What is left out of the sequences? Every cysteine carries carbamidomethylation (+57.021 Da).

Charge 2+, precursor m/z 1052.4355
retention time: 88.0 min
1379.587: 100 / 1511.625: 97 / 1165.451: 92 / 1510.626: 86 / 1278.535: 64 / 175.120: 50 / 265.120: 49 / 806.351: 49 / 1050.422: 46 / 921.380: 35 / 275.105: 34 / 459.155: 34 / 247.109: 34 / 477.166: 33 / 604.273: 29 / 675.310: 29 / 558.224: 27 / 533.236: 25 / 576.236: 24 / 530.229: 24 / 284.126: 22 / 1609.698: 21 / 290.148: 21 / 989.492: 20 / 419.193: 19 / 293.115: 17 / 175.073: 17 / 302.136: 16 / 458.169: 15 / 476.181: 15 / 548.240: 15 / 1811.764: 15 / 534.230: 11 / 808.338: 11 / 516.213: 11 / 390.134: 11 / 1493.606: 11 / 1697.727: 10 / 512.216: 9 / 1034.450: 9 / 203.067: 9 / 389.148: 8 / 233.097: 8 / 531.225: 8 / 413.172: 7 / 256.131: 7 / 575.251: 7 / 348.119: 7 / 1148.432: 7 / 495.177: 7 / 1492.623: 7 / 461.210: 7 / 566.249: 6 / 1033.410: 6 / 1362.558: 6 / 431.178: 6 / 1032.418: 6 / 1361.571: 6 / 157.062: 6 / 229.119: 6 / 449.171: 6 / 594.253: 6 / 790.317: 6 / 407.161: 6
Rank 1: unknown
Measured neutral mass: 2102.856 Da

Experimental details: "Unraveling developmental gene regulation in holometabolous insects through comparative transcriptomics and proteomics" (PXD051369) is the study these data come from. The sample was prepared from Bombyx mori. Experimental condition: material: whole animal; time: egg, freshly laid (white); stage: egg. The digesting enzyme was trypsin. The instrument in this experiment was Orbitrap Exploris 480; ions were fragmented by HCD.